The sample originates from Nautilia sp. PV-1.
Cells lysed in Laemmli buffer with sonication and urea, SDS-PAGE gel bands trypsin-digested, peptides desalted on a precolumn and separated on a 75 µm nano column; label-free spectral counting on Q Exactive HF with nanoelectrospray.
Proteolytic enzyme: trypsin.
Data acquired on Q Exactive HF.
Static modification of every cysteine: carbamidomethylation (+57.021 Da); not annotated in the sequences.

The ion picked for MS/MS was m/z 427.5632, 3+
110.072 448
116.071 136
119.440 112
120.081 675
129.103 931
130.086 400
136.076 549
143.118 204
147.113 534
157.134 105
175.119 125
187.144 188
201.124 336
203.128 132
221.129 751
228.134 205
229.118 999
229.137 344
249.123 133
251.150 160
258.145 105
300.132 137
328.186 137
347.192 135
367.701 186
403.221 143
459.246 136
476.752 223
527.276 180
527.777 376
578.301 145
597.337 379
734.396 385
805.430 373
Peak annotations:
147.113: y1
347.192: y3
597.337: y5
734.396: y6
367.701: y6++
805.430: y7
403.221: y7++
476.752: y8++
527.276: y9++
228.134: b3
129.103: y1-H2O
130.086: y1-NH3
258.145: y2-H2O
221.129: int TF-CO
249.123: int TF
251.150: int HL
459.246: int AHHL
110.072: immonium H
120.081: immonium F
Possible peptides:
#1 GGLTFAHHLAEK	0.99
Precursor error: +0.4 ppm
Explained intensity: 62%
Cleavages seen: 7 of 11
Neutral mass: 1279.668 Da
Residues whose order the peaks leave open: G1-L3, H8-L9, A10-E11